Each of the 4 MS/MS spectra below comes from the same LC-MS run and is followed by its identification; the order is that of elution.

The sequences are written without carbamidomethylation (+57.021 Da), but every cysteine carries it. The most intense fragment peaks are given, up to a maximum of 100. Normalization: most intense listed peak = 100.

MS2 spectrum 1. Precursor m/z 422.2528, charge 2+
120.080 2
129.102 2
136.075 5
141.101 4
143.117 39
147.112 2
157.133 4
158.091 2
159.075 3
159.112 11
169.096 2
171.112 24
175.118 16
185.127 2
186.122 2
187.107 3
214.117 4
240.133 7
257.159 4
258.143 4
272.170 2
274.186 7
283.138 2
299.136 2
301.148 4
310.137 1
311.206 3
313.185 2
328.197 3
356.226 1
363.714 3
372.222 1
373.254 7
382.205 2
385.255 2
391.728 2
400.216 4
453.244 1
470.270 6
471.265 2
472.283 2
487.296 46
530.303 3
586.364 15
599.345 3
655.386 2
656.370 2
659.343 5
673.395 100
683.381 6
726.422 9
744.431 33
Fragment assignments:
  175.118 y1 +R
  274.186 y2 +V
  373.254 y3 +V
  487.296 y4 +N
  586.364 y5 +V
  673.395 y6 +S
  744.431 y7 +A
  171.112 b2 +VA
  258.143 b3 +S
  158.091 y1-NH3
  257.159 y2-NH3
  356.226 y3-NH3
  470.270 y4-NH3
  655.386 y6-H2O
  656.370 y6-NH3
  328.197 y6-H2O 2+
  726.422 y7-H2O
  363.714 y7-H2O 2+
  240.133 b3-H2O
  453.244 b5-H2O
  143.117 a2
  159.075 internal AS
  159.112 internal SV-CO
  169.096 internal SV-H2O
  186.122 internal VN-CO
  187.107 internal SV
  214.117 internal VN
  283.138 internal SVN-H2O
  301.148 internal SVN
  313.185 internal VNV
  400.216 internal SVNV
Candidate: VASVNVVR
Estimated probability: 0.99

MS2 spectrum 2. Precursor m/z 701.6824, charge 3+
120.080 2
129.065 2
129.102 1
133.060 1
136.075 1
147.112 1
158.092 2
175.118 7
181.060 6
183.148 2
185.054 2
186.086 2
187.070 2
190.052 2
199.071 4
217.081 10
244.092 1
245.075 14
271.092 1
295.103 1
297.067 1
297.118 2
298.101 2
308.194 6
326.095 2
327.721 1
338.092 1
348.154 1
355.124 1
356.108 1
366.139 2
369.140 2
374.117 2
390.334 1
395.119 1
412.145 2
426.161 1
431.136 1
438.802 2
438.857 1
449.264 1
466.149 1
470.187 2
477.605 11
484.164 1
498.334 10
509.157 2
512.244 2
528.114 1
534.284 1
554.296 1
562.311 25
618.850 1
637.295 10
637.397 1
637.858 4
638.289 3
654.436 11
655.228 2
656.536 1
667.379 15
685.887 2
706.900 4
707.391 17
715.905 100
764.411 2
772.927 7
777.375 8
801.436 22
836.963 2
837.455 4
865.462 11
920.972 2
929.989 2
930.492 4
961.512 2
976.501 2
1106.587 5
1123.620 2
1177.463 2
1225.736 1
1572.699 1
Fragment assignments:
  175.118 y1 +R
  498.334 y4 +PLL
  654.436 y5 +R
  327.721 y5 2+
  449.264 y7 2+ +QD
  1123.620 y9 +PE
  562.311 y9 2+
  618.850 y10 2+ +I
  667.379 y11 2+ +P
  715.905 y12 2+ +P
  772.927 y13 2+ +N
  801.436 y14 2+ +G
  836.963 y15 2+ +A
  865.462 y16 2+ +G
  929.989 y17 2+ +E
  245.075 b2 +DE
  374.117 b3 +E
  431.136 b4 +G
  158.092 y1-NH3
  1106.587 y9-NH3
  706.900 y12-H2O 2+
  707.391 y12-NH3 2+
  764.411 y13-NH3 2+
  920.972 y17-H2O 2+
  356.108 b3-H2O
  484.164 b5-H2O
  655.228 b7-H2O
  217.081 a2
  129.065 internal GA
  186.086 internal GAG
  187.070 internal EG
  244.092 internal QD
  308.194 internal PPI
  470.187 internal PEQD
  930.492 y17 2+ isotope
Candidate: DEEGAGNPPIPEQDRPLLR
Estimated probability: 0.99

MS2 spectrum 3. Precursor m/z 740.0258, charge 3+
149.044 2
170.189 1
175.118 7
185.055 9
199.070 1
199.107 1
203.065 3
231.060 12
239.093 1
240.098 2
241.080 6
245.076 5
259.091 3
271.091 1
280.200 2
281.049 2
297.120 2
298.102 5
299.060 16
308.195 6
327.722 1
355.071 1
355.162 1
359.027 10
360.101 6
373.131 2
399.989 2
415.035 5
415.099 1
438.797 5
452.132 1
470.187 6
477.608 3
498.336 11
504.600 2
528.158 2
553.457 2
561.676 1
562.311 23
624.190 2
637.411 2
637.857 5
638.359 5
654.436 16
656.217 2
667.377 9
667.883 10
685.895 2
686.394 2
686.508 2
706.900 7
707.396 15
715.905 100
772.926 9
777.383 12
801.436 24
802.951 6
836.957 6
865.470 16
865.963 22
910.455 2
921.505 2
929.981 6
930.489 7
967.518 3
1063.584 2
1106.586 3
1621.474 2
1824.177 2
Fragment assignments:
  175.118 y1 +R
  498.336 y4 +PLL
  654.436 y5 +R
  327.722 y5 2+
  562.311 y9 2+
  667.377 y11 2+ +PI
  715.905 y12 2+ +P
  772.926 y13 2+ +N
  801.436 y14 2+ +G
  836.957 y15 2+ +A
  865.470 y16 2+ +G
  929.981 y17 2+ +E
  231.060 b2 +DD
  360.101 b3 +E
  637.411 y5-NH3
  1106.586 y9-NH3
  706.900 y12-H2O 2+
  707.396 y12-NH3 2+
  528.158 b5-H2O
  656.217 b7-H2O
  203.065 a2
  241.080 internal EE-H2O
  245.076 internal DE
  259.091 internal EE
  308.195 internal PPI
  355.162 internal PEQ
  373.131 internal EQD
  470.187 internal PEQD
  667.883 y11 2+ isotope
  930.489 y17 2+ isotope
Candidate: DDEEGAGNPPIPEQDRPLLR
Estimated probability: 0.99

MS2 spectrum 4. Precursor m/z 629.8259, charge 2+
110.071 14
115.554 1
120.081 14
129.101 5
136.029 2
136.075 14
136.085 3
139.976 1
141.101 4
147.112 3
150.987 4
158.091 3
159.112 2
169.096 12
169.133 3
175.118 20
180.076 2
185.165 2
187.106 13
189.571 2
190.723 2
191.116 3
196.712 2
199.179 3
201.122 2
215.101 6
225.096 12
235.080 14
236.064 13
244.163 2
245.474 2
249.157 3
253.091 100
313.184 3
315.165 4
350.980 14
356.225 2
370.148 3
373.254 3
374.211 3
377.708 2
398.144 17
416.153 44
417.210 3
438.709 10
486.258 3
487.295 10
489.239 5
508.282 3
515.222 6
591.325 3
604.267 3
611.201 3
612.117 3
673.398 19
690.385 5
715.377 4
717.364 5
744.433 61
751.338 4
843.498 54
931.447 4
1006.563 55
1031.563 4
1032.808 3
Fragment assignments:
  175.118 y1 +R
  373.254 y3 +VV
  487.295 y4 +N
  673.398 y6 +SV
  744.433 y7 +A
  843.498 y8 +V
  1006.563 y9 +Y
  253.091 b2 +DH
  416.153 b3 +Y
  515.222 b4 +V
  158.091 y1-NH3
  356.225 y3-NH3
  235.080 b2-H2O
  398.144 b3-H2O
  225.096 a2
  159.112 internal SV-CO
  169.096 internal SV-H2O
  187.106 internal SV
  313.184 internal VNV
  110.071 imm. H
  136.075 imm. Y
Candidate: DHYVASVNVVR
Estimated probability: 0.99

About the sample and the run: The biological source of the sample is Homo sapiens. Fragmentation type: HCD.